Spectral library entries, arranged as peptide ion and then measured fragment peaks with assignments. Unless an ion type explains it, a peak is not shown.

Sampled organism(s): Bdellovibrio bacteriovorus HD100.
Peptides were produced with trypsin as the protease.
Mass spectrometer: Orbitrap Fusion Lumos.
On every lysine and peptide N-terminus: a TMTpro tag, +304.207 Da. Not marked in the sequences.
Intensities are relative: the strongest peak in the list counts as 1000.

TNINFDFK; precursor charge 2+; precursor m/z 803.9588
305.213 / 458 "tag ion"
406.262 / 403 "b1"
451.320 / 711 "y1"
520.303 / 507 "b2"
598.388 / 1000 "y2"
605.394 / 282 "a3"
633.389 / 602 "b3"
713.414 / 428 "y3"
747.431 / 449 "b4"
795.440 / 484 "parent-NH3++"
860.485 / 324 "y4"
894.496 / 281 "b5"
974.526 / 425 "y5"
1009.527 / 785 "b6"
1087.619 / 173 "y6"
1156.590 / 227 "b7"
1201.647 / 171 "y7"
Confidence: 0.99

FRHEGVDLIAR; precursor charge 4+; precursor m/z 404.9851
120.081 / 249 "Imm-F"
175.118 / 240 "y1"
229.130 / 99 "y2-NH3"
246.156 / 520 "y2"
304.695 / 79 "b2++"
305.214 / 768 "tag ion"
311.174 / 181 "b5+++"
359.240 / 641 "y3"
373.225 / 189 "b3++"
382.539 / 180 "b7+++"
437.746 / 136 "b4++"
466.255 / 475 "b5++"
472.325 / 189 "y4"
515.788 / 116 "b6++"
573.304 / 1000 "b7++"
587.350 / 182 "y5"
629.843 / 61 "b8++"
Confidence: 0.99

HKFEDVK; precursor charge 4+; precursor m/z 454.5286
120.081 / 317 "Imm-F"
221.640 / 725 "b1++"
292.196 / 251 "b2+++"
305.214 / 565 "tag ion"
341.219 / 93 "b3+++"
384.233 / 155 "b4+++"
392.145 / 51 "internal FED"
422.576 / 411 "b5+++"
437.791 / 896 "b2++"
442.273 / 284 "b1"
451.319 / 1000 "y1"
511.325 / 115 "b3++"
550.388 / 267 "y2"
575.846 / 63 "b4++"
633.360 / 342 "b5++"
665.414 / 269 "y3"
776.447 / 63 "y4-H2O"
794.456 / 127 "y4"
824.442 / 49 "internal KFED"
941.523 / 39 "y5"
Confidence: 0.99

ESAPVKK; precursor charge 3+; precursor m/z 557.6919
305.214 / 497 "tag ion"
434.257 / 337 "b1"
451.320 / 1000 "y1"
521.289 / 303 "b2"
540.375 / 706 "y4++"
592.327 / 417 "b3"
610.876 / 125 "b6++"
619.412 / 348 "y6++"
788.447 / 220 "b5"
1079.743 / 241 "y4"
Confidence: 0.99

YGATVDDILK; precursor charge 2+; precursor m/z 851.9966
305.215 / 396 "tag ion"
440.281 / 293 "a1"
451.320 / 961 "y1"
468.276 / 697 "b1"
525.300 / 292 "b2"
564.404 / 448 "y2"
596.334 / 433 "b3"
677.488 / 428 "y3"
697.385 / 378 "b4"
792.511 / 326 "y4"
907.546 / 331 "y5"
911.478 / 576 "b6"
1026.504 / 1000 "b7"
1107.657 / 324 "y7"
1139.583 / 435 "b8"
1235.714 / 292 "y9"
1252.668 / 314 "b9"
Confidence: 0.99

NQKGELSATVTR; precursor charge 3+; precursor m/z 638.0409
259.140 / 241 "y2-NH3"
276.166 / 168 "y2"
305.214 / 185 "tag ion"
419.257 / 436 "b1"
518.824 / 214 "b4++"
547.316 / 429 "b2"
583.346 / 475 "b5++"
632.034 / 270 "parent-H2O+++"
632.366 / 451 "parent-NH3+++"
634.351 / 290 "y6"
683.404 / 617 "b7++"
718.922 / 387 "b8++"
738.919 / 176 "y11-NH3++"
747.436 / 1000 "y7"
760.437 / 388 "b9-H2O++"
769.444 / 585 "b9++"
933.500 / 849 "y9"
Confidence: 0.99